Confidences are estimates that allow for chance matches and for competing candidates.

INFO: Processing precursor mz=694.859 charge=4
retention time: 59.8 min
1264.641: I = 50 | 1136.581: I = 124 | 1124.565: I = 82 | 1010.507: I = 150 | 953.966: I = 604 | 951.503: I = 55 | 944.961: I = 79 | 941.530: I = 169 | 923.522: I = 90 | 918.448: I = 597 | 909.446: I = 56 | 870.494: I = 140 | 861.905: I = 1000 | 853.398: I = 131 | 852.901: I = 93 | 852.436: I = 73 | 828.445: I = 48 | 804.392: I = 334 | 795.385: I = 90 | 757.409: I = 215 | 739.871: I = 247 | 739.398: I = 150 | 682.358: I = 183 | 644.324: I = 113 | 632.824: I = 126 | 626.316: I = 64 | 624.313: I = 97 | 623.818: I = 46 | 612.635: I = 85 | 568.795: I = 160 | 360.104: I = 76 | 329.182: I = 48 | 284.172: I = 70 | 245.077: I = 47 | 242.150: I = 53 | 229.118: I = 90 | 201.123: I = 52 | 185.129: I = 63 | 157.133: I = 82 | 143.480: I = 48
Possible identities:
#1 AGLSSIDLLALDEDVQGQVSESHKHK, 0.99
Backbone bonds with an ion: 16 of 25; Protein match: Zinc finger protein sdc-3 (sdc-3, P34706); Order not fixed by the main ion series: A1-L3, S5-I6, G17-Q18, S20-K24, H25-K26
Assigned peaks:
1264.641: I = 50 = y11 | 1136.581: I = 124 = y10 | 1124.565: I = 82 = y20^2+ | 1010.507: I = 150 = y18^2+ | 953.966: I = 604 = y17^2+ | 951.503: I = 55 = y8 | 944.961: I = 79 = y17-18^2+ | 941.530: I = 169 = b10 | 923.522: I = 90 = b10-18 | 918.448: I = 597 = y16^2+ | 909.446: I = 56 = y16-18^2+ | 870.494: I = 140 = b9 | 861.905: I = 1000 = y15^2+ | 853.398: I = 131 = y15-17^2+ | 852.901: I = 93 = y15-18^2+ | 852.436: I = 73 = y7 | 828.445: I = 48 = none | 804.392: I = 334 = y14^2+ | 795.385: I = 90 = y14-18^2+ | 757.409: I = 215 = b8 | 739.871: I = 247 = y13^2+ | 739.398: I = 150 = b8-18 | 682.358: I = 183 = y12^2+ | 644.324: I = 113 = b7 | 632.824: I = 126 = y11^2+ | 626.316: I = 64 = b7-18 | 624.313: I = 97 = y11-17^2+ | 623.818: I = 46 = y11-18^2+ | 612.635: I = 85 = y16^3+ | 568.795: I = 160 = y10^2+ | 360.104: I = 76 = internal DED | 329.182: I = 48 = b4 | 284.172: I = 70 = y2 | 245.077: I = 47 = internal DE | 242.150: I = 53 = b3 | 229.118: I = 90 = internal ID | 201.123: I = 52 = internal LS | 185.129: I = 63 = internal LA | 157.133: I = 82 = internal LA-28 | 143.480: I = 48 = none

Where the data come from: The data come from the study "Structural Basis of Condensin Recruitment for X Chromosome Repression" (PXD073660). The sample is from Caenorhabditis elegans. Recorded for this sample: treatment: BS3 cross-linking; dose: 0.5 mM BS3; extract: in-gel trypsin digest of cross-linked bands. The sample was digested using trypsin. What were the spectra measured on? Orbitrap Ascend.